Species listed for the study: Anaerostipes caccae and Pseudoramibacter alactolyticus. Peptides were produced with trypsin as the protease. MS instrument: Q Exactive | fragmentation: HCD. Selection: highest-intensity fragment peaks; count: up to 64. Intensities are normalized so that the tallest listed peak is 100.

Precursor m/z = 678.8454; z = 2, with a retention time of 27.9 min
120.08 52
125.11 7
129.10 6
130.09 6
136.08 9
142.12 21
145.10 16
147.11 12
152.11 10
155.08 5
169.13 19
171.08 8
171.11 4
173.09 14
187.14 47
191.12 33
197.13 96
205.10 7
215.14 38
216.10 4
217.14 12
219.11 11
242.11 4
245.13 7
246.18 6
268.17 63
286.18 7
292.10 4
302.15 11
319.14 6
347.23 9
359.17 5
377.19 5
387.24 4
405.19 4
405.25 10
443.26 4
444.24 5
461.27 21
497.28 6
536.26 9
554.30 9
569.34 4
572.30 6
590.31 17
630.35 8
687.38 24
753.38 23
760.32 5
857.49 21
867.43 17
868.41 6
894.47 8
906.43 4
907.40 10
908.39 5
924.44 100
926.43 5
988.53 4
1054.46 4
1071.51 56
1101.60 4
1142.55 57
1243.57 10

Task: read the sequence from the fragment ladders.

The uncharged mass of the precursor at m/z 678.8454 (2+) is 1355.676 Da.

Here is the y series, read from the C-terminus and starting from water plus a proton (19.018):
y1 147.11: +128.09 = K
y2 246.18: +99.07 = V
y3 347.23: +101.05 = T
y4 461.27: +114.04 = N
y5 590.31: +129.04 = E
y6 753.38: +163.07 = Y
y7 867.43: +114.05 = N
y8 924.44: +57.01 = G
y9 1071.51: +147.07 = F
y10 1142.55: +71.04 = A
From the end of the y ladder to the whole peptide (MH+): 214.13 = tentatively L/I + T, order unknown

b series | from N-terminus | start H+ (1.007):
b2 215.14: +214.13 = tentatively L/I + T, order unknown
b3 286.18: +71.04 = A

Combined: {214.13}AFGNYENTVK. These steps give only the mass of each gap.

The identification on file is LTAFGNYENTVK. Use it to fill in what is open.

214.13 Da is LT, whose residues add up to 214.132.
Its calculated mass is 1355.672 Da, and the precursor gives 1355.676.

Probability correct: 99%
Assignments: 924.44: y(8), 197.13: b(2)-H2O, 268.17: b(3)-H2O, 1142.55: y(10), 1071.51: y(9), 120.08: immonium F, 187.14: a(2), 215.14: b(2), 191.12: internal AF-CO, 753.38: y(6), 461.27: y(4), 590.31: y(5), 867.43: y(7), 145.10: internal TA-CO, 173.09: internal TA, 147.11: y(1), 219.11: internal AF, 907.40: y(8)-NH3, 347.23: y(3), 136.08: immonium Y, 536.26: y(9)^2, 286.18: b(3), 205.10: internal FG, 130.09: y(1)-NH3, 129.10: y(1)-H2O, 319.14: internal FGN, 572.30: y(5)-H2O, 246.18: y(2), 155.08: internal TA-H2O, 444.24: y(4)-NH3, 377.19: y(6)^2, 906.43: y(8)-H2O, 443.26: y(4)-H2O, 216.10: internal NT